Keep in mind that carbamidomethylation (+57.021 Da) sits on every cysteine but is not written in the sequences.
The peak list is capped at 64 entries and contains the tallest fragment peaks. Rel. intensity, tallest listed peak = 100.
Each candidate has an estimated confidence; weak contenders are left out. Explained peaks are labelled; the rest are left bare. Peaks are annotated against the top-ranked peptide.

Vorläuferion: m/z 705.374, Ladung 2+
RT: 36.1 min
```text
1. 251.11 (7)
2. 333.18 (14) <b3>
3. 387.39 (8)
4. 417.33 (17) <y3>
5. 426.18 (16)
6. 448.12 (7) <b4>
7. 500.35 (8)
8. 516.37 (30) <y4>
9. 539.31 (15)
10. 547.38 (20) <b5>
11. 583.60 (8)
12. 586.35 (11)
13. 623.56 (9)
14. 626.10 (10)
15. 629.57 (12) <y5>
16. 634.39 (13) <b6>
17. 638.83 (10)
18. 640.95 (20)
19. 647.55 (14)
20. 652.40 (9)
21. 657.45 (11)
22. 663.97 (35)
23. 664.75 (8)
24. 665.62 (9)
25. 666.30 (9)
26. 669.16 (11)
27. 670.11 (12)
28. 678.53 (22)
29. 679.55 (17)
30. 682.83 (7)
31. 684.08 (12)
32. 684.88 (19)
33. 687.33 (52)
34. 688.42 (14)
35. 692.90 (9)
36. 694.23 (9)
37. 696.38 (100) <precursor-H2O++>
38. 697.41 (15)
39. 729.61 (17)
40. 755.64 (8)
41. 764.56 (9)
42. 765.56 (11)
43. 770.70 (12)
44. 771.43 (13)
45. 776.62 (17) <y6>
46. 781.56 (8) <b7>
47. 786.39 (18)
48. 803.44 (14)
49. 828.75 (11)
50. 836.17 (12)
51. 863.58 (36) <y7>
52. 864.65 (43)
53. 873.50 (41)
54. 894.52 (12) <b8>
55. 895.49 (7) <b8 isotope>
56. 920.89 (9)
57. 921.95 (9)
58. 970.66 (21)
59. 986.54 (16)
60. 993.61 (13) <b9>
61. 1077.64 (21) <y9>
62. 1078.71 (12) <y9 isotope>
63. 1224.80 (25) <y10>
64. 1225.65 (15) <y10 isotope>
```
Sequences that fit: {"NAFDVSFIVLER": "almost certain"}
PTMs: none
Formula: C65H100N16O19
Explained intensity: 36%
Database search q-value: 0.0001
From protein: aspartate kinase (B2M23_10335, A0AAC9QUH3)
Organism: Eubacterium limosum
Measured neutral mass: 1408.733 Da

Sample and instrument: The sample was sourced from Eubacterium limosum. The sample: strain: ATCC 8486; genome: CP019962.1; material: cells; treatment: gamma-butyrobetaine as growth substrate; dose: 50 mM; medium: defined anaerobic low salt medium. For digestion, trypsin was used. The measurements were made on Orbitrap Fusion. Fragment m/z values are accurate only to about 0.5.